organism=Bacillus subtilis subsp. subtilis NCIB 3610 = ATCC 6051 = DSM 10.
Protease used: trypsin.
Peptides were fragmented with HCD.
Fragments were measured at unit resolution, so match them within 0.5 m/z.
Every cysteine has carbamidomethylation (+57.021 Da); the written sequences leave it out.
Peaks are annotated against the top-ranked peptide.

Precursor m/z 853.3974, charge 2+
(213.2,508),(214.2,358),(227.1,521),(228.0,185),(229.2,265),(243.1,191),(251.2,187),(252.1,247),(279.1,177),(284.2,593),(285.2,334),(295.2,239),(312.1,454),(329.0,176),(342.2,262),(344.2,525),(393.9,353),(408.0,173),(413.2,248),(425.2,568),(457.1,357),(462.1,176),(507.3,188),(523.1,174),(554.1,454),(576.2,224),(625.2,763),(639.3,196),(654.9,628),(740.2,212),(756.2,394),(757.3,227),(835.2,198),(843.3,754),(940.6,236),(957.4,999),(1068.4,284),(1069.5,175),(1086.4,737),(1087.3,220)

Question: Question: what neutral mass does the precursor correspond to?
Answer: With 1.00728 as the proton mass, (m/z − 1.00728) × 2 = 1704.780 Da.

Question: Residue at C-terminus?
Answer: Arginine, R.

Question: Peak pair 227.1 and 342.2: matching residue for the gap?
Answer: The gap is 115.1, which matches aspartate (D), residue mass 115.0.

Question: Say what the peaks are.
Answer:
b(2): 227.1
y(2)-NH3: 295.2
y(2): 312.1
b(3): 342.2
y(7)-H2O 2+: 413.2
y(3): 425.2
b(4): 457.1
y(4): 554.1
y(5): 625.2
y(12) 2+: 740.2
y(6): 756.2
y(6) isotope: 757.3
y(7): 843.3
y(8): 957.4
y(9)-H2O: 1068.4
y(9)-H2O isotope: 1069.5
y(9): 1086.4
y(9) isotope: 1087.3

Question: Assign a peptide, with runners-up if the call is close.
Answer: {"LLDDYENSMAELHR": "99%"}